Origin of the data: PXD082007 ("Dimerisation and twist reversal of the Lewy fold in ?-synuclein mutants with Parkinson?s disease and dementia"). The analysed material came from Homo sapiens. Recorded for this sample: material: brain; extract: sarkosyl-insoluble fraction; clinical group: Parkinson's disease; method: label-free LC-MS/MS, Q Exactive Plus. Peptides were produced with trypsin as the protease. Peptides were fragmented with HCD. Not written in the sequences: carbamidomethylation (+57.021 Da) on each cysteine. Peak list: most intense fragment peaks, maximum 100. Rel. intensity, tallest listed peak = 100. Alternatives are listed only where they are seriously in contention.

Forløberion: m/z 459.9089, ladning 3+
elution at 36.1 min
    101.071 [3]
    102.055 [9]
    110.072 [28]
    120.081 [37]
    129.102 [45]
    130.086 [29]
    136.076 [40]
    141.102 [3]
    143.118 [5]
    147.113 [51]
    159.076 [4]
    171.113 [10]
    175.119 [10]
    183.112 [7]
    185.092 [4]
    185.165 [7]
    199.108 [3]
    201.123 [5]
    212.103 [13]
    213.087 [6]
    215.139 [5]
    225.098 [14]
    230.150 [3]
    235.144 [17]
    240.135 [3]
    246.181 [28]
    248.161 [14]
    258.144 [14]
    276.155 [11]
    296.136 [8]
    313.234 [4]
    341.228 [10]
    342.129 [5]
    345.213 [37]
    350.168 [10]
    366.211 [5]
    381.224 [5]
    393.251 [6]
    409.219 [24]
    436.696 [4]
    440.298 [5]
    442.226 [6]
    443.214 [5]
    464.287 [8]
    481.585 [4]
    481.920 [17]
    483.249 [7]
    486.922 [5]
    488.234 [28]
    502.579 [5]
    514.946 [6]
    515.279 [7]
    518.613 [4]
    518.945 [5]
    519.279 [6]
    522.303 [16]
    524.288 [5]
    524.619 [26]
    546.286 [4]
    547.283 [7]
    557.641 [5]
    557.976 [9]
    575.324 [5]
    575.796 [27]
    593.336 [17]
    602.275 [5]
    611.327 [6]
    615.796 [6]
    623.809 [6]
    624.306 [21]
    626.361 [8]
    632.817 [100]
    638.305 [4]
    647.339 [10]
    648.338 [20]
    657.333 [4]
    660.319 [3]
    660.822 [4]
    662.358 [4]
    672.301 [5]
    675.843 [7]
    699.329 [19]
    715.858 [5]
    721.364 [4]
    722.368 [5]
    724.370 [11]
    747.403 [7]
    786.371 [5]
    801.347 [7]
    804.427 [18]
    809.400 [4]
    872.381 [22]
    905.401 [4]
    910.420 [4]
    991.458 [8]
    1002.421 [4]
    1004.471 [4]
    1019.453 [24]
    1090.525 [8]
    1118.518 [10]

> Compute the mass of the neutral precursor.
1376.705 Da, where the mass equals 3 times (m/z − 1.00728).

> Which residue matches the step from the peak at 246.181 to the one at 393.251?
The distance between the peaks is 147.070, which fits the residue mass of phenylalanine (F), 147.068.

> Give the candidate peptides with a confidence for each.
INNRASEEAFVK
Est. probability: 99%

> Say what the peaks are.
102.055 → imm E
120.081 → imm F
129.102 → y1-H2O
130.086 → y1-NH3
147.113 → y1
246.181 → y2
276.155 → b5-H2O 2+
393.251 → y3
464.287 → y4
575.324 → y5-H2O
575.796 → y10 2+
623.809 → y11-H2O 2+
624.306 → y11-NH3 2+
632.817 → y11 2+
722.368 → y6
809.400 → y7

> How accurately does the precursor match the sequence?
The theoretical m/z is 459.9089, which gives an error of 0.0 ppm.

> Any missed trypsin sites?
1 (after R4).

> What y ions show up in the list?
y1, y2, y3, y4, y6, y7, y10 and y11.

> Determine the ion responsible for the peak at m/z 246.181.
m/z 246.181: y2, the last 2 residues (VK), charge 1+.